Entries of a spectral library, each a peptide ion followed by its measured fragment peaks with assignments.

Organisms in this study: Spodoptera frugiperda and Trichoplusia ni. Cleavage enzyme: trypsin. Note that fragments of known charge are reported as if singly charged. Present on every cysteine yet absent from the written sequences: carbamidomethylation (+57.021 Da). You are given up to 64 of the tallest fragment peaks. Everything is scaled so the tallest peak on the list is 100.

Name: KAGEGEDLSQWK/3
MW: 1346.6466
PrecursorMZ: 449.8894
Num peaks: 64
126.313 2
129.103 27 y1-H2O
130.050 4
130.086 12 y1-NH3
136.075 2
143.082 17
147.113 26 y1
155.607 2
159.091 10 W immonium
175.119 3
178.211 5
183.113 3 b2-NH3
183.150 6
187.071 12 internal GE
187.144 10
198.088 3 internal SQ-H2O
200.103 9
200.139 4 b2
201.124 21 internal LS
211.143 9
216.099 21 internal SQ
221.435 2
229.119 3 internal DL
257.161 3 b3
271.141 3
272.165 3
282.181 3
287.138 3
288.172 3
302.099 5 internal GED
315.183 4 y2-H2O
316.167 3 y2-NH3
333.192 51 y2
345.013 7
357.250 83
359.676 3
361.027 12
362.028 14
363.025 37
382.211 3
386.204 4 b4
421.227 3
425.214 5 b5-H2O
443.228 18 b5
444.226 24 y3-NH3
461.250 6 y3
470.332 6
488.161 5
531.253 5 y4-NH3
541.376 5
548.284 100 y4
572.269 17 b6
628.404 68
661.372 20 y5
668.336 3
669.292 10 b7-H2O
670.278 4 b7-NH3
687.294 95 b7
720.084 3
738.452 36
739.436 33
756.464 20
776.397 18 y6
906.435 3
Reliability: firm, 99%

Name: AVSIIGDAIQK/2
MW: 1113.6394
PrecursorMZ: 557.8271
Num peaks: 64
129.102 6 y1-H2O
130.086 3 y1-NH3
136.076 3
143.118 54 a2
147.113 7 y1
159.076 3 internal DA-CO
169.061 3
171.113 31 b2
173.129 25 internal SI-CO
178.233 3
185.092 6
186.087 4
187.072 6 internal DA
199.180 3
201.123 11 internal SI
212.103 3
240.134 27 b3-H2O
244.093 5 internal GDA
249.160 3
257.161 7 y2-H2O
258.145 35 b3
275.172 15 y2
282.181 4
298.176 9
314.208 3 internal SII
315.130 4
325.223 9
329.182 6
343.235 6 a4
353.218 24 b4-H2O
357.177 13 internal IGDA
371.229 7 b4
388.256 7 y3
411.262 3
442.268 3 y4-NH3
459.292 14 y4
470.261 5
470.336 4
485.236 4
497.284 5
526.300 6
529.304 3
574.320 7 y5
598.320 4
608.318 3
631.341 75 y6
645.335 8
670.376 3
705.394 13
726.442 4
727.463 8
728.457 18
741.432 4
744.426 100 y7
753.391 5
818.480 8
855.490 5
856.513 8
857.511 20 y8
926.532 3 y9-H2O
927.532 4
944.542 91 y9
1077.566 19
1115.649 24
Reliability: firm, 99%